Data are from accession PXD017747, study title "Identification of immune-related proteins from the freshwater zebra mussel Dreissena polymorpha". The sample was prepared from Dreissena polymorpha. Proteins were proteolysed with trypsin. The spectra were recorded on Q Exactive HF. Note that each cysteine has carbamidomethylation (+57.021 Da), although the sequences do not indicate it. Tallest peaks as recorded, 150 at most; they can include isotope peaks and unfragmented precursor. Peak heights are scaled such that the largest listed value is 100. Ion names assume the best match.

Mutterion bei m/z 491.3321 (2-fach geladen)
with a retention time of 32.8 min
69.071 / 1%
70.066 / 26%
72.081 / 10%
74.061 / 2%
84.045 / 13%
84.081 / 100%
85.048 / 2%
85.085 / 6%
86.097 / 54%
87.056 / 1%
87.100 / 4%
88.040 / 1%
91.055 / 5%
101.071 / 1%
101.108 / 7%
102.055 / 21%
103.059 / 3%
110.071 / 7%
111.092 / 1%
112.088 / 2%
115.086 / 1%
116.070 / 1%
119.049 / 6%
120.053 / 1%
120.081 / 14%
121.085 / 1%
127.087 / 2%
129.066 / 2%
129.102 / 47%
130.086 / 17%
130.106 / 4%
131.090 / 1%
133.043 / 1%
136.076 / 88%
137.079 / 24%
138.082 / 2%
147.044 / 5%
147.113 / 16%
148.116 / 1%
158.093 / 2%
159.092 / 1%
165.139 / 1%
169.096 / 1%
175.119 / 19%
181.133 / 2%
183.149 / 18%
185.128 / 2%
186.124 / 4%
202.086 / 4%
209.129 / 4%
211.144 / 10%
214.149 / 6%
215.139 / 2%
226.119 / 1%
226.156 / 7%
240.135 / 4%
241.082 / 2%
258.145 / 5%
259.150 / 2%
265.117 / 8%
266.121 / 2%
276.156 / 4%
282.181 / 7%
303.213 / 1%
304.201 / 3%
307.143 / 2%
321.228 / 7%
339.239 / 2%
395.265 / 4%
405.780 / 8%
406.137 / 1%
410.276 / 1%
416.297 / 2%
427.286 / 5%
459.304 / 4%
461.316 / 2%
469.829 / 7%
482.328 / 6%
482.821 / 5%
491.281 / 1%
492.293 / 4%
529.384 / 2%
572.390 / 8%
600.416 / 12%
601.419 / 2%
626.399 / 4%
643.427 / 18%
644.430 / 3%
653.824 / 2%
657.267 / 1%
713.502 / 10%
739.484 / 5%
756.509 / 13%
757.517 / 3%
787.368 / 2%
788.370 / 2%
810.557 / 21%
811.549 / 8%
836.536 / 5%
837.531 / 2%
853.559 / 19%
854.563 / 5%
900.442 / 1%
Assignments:
- 175.119: y1
- 459.304: y3
- 572.390: y4
- 643.427: y5
- 756.509: y6
- 853.559: y7
- 427.286: y7^2
- 226.156: b2
- 339.239: b3
- 410.276: b4
- 158.093: y1-17
- 626.399: y5-17
- 739.484: y6-17
- 836.536: y7-17
- 209.129: b2-17
- 321.228: b3-18
- 101.108: a1
- 482.328: p-18^2
- 482.821: p-17^2
- 282.181: internal-PLA
- 395.265: internal-PLAL
- 70.066: imm(P)
- 84.081: imm(K-17)
- 86.097: imm(L/I)
- 112.088: imm(R-17)
- 85.085: imm(K-17) 13C
- 87.100: imm(L/I) 13C
- 644.430: y5 13C
- 757.517: y6 13C
- 837.531: y7-17 13C
- 854.563: y7 13C
Peptide: KPLALIK(+43.01)R, 80%
Measured neutral mass: 980.650 Da